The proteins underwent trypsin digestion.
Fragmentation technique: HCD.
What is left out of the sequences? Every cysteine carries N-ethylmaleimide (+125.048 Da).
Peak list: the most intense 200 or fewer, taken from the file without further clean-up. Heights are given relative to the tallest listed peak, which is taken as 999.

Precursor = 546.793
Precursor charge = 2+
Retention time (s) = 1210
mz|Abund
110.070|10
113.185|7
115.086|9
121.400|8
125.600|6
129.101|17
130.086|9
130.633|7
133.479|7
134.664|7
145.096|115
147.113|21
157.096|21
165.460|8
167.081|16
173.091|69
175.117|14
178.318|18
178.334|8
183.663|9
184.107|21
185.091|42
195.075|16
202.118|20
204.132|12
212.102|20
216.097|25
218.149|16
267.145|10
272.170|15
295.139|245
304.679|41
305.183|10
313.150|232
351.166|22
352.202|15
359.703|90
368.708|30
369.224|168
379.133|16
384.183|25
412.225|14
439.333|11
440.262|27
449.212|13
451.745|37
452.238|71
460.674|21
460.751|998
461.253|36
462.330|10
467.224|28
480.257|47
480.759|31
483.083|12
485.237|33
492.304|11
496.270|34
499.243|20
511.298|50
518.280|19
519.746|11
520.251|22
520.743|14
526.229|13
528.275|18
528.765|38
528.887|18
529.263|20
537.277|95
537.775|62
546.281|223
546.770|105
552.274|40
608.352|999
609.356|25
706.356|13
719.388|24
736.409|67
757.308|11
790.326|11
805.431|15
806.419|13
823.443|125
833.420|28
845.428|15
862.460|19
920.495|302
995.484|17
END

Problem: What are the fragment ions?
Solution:
  145.096 a2
  157.096 int. PS-CO
  167.081 int. PS-H2O
  173.091 b2
  175.117 y1
  185.091 int. PS
  216.097 int. SQ
  272.170 y2
  295.139 int. PSQ-H2O
  304.679 y6++
  305.183 y6++ 13C
  313.150 int. PSQ
  352.202 y3-NH3
  368.708 y7++
  369.224 y3
  412.225 y8++
  440.262 y4
  451.745 y9-H2O++
  452.238 y9-NH3++
  460.751 y9++
  461.253 y9++ 13C
  467.224 b5-H2O
  485.237 b5
  496.270 y10++
  511.298 y5
  552.274 int. PSQPAA
  608.352 y6
  609.356 y6 13C
  706.356 b8-H2O
  719.388 y7-NH3
  736.409 y7
  805.431 y8-H2O
  806.419 y8-NH3
  823.443 y8
  920.495 y9

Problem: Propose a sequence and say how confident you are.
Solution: TAPSQPAAPPR 99%

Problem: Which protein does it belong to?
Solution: Pre-mRNA-processing factor 19 (FGENESH: predicted gene_1.769, A0A0K3C7T7, Rhodotorula toruloides), residues 57 to 67; number of other genes with the same peptide: 2.

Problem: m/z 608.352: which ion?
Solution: mz=608.352; ion=y6; description=the last 6 residues (PAAPPR), charge 1+

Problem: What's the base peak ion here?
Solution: m/z: 608.352 | Ion: y6 | Description: the last 6 residues (PAAPPR), charge 1+